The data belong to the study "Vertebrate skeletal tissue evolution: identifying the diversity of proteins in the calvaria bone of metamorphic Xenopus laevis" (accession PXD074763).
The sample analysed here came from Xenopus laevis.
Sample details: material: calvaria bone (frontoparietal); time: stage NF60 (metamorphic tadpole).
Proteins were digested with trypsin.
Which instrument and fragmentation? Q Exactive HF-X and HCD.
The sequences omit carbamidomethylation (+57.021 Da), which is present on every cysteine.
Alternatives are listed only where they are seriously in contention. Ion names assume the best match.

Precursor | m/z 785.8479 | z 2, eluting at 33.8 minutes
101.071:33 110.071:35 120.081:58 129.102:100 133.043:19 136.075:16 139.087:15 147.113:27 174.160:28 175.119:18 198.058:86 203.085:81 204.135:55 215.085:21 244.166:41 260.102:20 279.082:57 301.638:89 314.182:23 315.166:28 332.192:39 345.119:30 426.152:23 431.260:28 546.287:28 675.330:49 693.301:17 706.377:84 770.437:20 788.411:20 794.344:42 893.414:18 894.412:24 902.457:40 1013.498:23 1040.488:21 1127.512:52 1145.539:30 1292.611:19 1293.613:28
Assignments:
m/z 147.113: y1 +K
m/z 204.135: y2 +G
m/z 332.192: y3 +Q
m/z 431.260: y4 +V
m/z 546.287: y5 +D
m/z 675.330: y6 +E
m/z 788.411: y7 +I
m/z 902.457: y8 +N
m/z 1145.539: y10 +DQ
m/z 1292.611: y11 +F
m/z 279.082: b2 +M(ox)M
m/z 426.152: b3 +F
m/z 129.102: y1-18
m/z 314.182: y3-18
m/z 315.166: y3-17
m/z 1013.498: y9-17
m/z 215.085: b2-64
m/z 101.071: immonium Q
m/z 120.081: immonium F
m/z 1293.613: y11+i
Peptide candidates:
1. M(ox)MFDQNIEDVQGK, tentative
2. MM(ox)FDQNIEDVQGK, doubtful
The doubt is over which residue is modified.
Precursor neutral mass: 1569.681 Da